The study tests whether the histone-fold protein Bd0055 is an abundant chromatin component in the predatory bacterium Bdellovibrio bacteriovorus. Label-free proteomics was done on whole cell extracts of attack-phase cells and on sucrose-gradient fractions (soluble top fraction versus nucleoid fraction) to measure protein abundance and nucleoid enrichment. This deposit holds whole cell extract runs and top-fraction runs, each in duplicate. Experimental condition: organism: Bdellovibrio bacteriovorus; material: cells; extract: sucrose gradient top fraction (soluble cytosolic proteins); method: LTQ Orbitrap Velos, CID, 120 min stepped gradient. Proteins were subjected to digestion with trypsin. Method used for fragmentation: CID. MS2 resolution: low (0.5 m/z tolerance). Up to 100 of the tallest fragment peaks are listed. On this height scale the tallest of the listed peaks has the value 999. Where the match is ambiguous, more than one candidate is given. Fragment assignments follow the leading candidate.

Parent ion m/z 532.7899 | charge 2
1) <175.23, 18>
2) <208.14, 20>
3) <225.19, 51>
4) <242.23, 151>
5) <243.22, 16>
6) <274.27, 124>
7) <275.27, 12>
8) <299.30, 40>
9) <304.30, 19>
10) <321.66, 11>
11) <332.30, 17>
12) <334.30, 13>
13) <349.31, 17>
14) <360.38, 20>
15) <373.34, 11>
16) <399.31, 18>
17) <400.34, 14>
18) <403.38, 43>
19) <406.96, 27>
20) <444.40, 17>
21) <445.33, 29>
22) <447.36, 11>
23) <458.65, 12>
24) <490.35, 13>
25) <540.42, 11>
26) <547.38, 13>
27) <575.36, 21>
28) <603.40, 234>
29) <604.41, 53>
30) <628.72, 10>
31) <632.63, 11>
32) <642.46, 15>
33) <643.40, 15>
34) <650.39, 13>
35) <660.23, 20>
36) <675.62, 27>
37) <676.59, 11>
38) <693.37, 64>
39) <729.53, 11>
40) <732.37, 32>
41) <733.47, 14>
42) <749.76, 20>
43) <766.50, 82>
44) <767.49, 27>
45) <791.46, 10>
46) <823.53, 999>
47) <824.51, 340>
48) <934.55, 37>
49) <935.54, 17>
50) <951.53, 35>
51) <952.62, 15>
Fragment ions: 274.27 = y2, 403.38 = y3, 603.40 = y5, 766.50 = y6, 823.53 = y7, 951.53 = y8, 242.23 = b2, 299.30 = b3, 575.36 = b5, 934.55 = y8-NH3, 225.19 = b2-NH3, 445.33 = b4-NH3, 604.41 = y5 isotope, 767.49 = y6 isotope, 824.51 = y7 isotope, 935.54 = y8-NH3 isotope, 952.62 = y8 isotope
Possible sequences:
1) IQGYLSEVR 99%
Calculated mass: 1063.5662 Da; Error: -0.9 ppm; Matched intensity: 80%; Backbone bonds with an ion: 7 of 8; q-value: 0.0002; Organism: Bdellovibrio bacteriovorus; Neutral mass: 1063.565 Da